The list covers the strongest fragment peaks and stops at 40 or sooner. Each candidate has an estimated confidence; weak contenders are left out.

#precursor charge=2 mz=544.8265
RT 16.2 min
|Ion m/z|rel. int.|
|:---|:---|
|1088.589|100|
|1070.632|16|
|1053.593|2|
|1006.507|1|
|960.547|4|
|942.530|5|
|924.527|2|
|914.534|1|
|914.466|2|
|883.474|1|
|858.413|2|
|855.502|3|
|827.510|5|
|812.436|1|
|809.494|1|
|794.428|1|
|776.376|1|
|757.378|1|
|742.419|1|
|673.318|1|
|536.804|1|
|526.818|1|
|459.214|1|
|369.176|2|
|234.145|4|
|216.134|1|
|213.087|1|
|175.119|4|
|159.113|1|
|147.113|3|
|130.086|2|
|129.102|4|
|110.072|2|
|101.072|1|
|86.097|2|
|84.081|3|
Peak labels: 147.113 = y1; 234.145 = y2; 742.419 = b6; 855.502 = b7; 942.530 = b8; 129.102 = y1-H2O; 130.086 = y1-NH3; 216.134 = y2-H2O; 213.087 = b2-H2O; 924.527 = b8-H2O; 827.510 = a7; 914.534 = a8; 84.081 = imm(K-NH3); 86.097 = imm(L/I)
Assignment: ETIRKNISK
Posterior probability: 90%
Chemical formula: C46H85N15O15 | Calculated monoisotopic mass: 1087.6350 Da | Intensity explained: 20% | Backbone bonds with an ion: 3 of 8 | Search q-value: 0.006 | Residues the ladder does not order: E1-N6

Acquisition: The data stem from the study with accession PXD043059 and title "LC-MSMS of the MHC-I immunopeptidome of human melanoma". Material from Homo sapiens was analysed. Sample conditions: extract: MHC class I immunoprecipitated peptides. These are peptides measured without any protease digest. The instrument in this experiment was orbitrap.